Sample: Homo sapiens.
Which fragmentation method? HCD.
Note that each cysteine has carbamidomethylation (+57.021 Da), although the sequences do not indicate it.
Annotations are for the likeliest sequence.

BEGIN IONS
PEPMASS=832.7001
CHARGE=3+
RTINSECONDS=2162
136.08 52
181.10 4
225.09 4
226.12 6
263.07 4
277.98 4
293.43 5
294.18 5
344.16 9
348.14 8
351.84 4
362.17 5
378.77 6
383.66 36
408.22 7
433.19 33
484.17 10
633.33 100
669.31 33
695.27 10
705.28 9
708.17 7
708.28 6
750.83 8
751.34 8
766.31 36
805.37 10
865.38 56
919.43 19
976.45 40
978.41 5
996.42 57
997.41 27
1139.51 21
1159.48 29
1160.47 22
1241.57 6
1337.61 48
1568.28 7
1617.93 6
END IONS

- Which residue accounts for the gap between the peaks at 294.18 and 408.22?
  The spacing comes out at 114.04. That corresponds to asparagine (N), residue mass 114.04.

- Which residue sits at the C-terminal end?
  K (lysine).

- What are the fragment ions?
  633.33 y5; 996.42 b10; 865.38 b9; 136.08 Y immonium; 1337.61 y12; 976.45 y9; 766.31 b8; 383.66 b8 2+; 433.19 b9 2+; 669.31 y12 2+; 1159.48 b11; 1139.51 y10; 919.43 y8; 484.17 b5; 805.37 y7; 695.27 b7; 344.16 internal YPT-H2O; 750.83 y13 2+; 348.14 b7 2+; 408.22 y3; 226.12 internal PQ; 978.41 b10-H2O; 294.18 y2; 362.17 internal YPT

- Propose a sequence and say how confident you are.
  1. GHSSDPNAVMYPTYGNGDPQNFK: high